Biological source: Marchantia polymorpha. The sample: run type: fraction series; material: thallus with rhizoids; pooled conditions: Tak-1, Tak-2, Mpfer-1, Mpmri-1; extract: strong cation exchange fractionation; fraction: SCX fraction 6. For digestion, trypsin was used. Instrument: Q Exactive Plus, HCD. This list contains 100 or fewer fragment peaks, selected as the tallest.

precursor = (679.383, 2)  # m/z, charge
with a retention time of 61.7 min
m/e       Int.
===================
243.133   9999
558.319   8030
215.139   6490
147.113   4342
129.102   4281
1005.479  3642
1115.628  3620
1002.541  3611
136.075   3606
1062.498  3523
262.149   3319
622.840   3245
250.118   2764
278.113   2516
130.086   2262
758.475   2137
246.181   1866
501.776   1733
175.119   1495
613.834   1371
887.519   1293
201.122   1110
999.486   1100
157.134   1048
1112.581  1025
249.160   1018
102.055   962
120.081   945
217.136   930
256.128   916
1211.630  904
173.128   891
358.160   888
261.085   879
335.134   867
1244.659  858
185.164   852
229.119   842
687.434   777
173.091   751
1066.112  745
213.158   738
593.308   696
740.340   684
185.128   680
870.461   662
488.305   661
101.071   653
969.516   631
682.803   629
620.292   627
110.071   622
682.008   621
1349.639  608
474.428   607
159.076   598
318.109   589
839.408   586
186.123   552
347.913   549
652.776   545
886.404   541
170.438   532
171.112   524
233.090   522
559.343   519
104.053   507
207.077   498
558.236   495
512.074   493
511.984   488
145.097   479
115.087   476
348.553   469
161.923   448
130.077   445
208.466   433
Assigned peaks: y1 (147.113), y2 (246.181), y4 (488.305), y5 (559.343), y6 (687.434), y7 (758.475), y8 (887.519), y9 (1002.541), y9^2 (501.776), y10 (1115.628), y10^2 (558.319), y11 (1244.659), y11^2 (622.840), b2 (243.133), b8 (870.461), b9 (999.486), b10 (1112.581), y1-H2O (129.102), y1-NH3 (130.086), y11-H2O^2 (613.834), a2 (215.139), internal IV-CO (185.164), internal LD-CO (201.122), internal IV (213.158), internal LD (229.119), internal ELD (358.160), E immonium (102.055)
Candidate: LELDEAKAEIVK
Confidence: 0.99
Alternatives: none
Modified residues: none
Molecular formula: C60H104N14O21
Theoretical neutral mass: 1356.7500 Da
Share of listed intensity explained: 57%
Cleavages seen: 11 of 11
Precursor neutral mass: 1356.751 Da
Order not fixed by the main ion series: none